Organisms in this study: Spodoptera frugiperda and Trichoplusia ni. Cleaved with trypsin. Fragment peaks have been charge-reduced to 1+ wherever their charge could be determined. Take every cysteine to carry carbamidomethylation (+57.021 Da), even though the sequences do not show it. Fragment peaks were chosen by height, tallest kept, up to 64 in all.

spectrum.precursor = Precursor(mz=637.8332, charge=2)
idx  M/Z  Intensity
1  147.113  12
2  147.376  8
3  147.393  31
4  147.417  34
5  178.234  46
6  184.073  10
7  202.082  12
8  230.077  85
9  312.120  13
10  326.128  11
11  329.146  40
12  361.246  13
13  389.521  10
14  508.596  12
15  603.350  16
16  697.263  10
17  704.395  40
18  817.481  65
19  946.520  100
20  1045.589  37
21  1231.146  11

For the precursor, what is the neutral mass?
1273.652 Da, the result of (m/z minus 1.00728) times 2.

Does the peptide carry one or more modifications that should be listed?
No, none to report.

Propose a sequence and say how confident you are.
{"NDVELTNQTLK": "secure"}

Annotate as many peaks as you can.
147.113	y1
202.082	a2
230.077	b2
312.120	b3-NH3
329.146	b3
361.246	y3
603.350	y5
704.395	y6
817.481	y7
946.520	y8
1045.589	y9

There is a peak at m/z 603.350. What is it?
The ion observed at m/z 603.350 is y5. It represents the last 5 residues (NQTLK), charge 1+.

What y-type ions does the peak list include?
y1, y3, y5, y6, y7, y8 and y9.